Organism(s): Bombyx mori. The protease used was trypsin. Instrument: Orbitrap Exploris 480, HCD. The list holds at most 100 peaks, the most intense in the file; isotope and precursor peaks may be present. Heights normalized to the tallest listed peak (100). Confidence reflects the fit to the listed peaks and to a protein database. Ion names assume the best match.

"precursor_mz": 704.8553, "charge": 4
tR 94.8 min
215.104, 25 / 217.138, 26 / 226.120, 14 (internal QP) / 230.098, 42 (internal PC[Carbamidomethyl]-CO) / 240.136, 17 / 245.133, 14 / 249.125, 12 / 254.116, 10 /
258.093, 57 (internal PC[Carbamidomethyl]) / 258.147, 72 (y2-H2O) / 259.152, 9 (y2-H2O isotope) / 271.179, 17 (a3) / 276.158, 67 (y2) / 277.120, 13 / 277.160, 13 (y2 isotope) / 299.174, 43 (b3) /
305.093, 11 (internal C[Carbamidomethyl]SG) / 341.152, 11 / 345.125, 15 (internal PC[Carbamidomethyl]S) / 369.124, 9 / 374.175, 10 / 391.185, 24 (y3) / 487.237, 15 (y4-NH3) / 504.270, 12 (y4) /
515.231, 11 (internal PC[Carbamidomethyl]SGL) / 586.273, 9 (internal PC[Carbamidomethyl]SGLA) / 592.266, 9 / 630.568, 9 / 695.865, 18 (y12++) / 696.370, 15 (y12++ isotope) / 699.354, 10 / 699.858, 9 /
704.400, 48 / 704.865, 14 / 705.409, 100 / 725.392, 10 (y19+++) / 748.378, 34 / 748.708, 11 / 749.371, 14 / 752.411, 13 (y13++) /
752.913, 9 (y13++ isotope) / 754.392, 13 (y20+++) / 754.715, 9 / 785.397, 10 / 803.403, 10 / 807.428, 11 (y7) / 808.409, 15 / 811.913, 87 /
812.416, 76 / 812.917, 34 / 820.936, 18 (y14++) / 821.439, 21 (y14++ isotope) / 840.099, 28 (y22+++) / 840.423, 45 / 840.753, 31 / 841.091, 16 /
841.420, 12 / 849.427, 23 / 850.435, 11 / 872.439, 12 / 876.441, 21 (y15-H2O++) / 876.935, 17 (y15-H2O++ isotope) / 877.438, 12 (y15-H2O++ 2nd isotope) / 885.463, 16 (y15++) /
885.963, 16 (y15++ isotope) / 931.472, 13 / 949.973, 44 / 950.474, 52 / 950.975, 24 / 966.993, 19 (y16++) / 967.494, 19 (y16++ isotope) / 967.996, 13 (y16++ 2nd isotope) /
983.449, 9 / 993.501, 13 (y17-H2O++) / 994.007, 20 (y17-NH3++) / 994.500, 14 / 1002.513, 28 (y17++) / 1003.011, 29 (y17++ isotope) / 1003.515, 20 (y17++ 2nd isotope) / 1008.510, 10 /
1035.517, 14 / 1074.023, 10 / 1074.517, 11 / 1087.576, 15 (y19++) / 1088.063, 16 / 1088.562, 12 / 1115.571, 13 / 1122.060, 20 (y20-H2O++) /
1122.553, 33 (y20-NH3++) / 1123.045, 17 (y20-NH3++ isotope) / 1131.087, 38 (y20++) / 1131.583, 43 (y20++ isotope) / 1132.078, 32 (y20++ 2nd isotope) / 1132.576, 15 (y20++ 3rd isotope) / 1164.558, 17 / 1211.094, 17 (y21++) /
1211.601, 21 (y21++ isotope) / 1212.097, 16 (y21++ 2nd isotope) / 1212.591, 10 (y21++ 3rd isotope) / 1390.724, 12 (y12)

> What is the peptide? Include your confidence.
{"IGQPC[Carbamidomethyl]SGLAYEHIC[Carbamidomethyl]GRPLGFVIDEK": "firm"}

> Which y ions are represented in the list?
y2, y3, y4, y7, y12, y13, y14, y15, y16, y17, y19, y20, y21 and y22.

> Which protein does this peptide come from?
Strictosidine synthase conserved region domain-containing protein (A0A8R2APC6), residues 107 to 131.